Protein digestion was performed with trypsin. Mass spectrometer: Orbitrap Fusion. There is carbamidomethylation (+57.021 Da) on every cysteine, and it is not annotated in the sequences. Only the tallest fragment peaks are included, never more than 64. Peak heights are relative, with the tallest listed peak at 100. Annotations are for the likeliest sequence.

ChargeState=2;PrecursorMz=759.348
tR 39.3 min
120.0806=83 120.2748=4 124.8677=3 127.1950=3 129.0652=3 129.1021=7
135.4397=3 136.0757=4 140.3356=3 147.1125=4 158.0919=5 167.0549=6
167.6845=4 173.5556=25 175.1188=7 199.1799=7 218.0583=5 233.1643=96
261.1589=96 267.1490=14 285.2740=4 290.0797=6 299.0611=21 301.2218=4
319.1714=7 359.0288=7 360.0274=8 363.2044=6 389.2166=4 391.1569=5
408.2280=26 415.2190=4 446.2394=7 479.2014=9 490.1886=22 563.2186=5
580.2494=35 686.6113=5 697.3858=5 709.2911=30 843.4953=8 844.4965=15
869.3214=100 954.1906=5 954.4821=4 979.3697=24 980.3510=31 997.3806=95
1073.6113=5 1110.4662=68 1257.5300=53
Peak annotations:
mz,ion
120.0806,imm(F)
158.0919,y1-NH3
175.1188,y1
218.0583,int. CG
233.1643,a2
261.1589,b2
290.0797,int. CE
319.1714,y3
389.2166,int. FLQ
408.2280,b3
479.2014,y4
490.1886,y8-H2O(2+)
563.2186,y5-NH3
580.2494,y5
709.2911,y6
869.3214,y7
979.3697,y8-H2O
980.3510,y8-NH3
997.3806,y8
1110.4662,y9
1257.5300,y10
Likeliest peptide: LFFLQCETCGSR
Match probability: 99%
Modified residues: only the fixed ones; Chemical formula: C65H100N18O20S2; Calculated mass: 1516.6803 Da; Share of listed intensity explained: 80%; Backbone bonds with an ion: 9 of 11; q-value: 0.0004; Order not fixed by the main ion series: L1-F2, G10-S11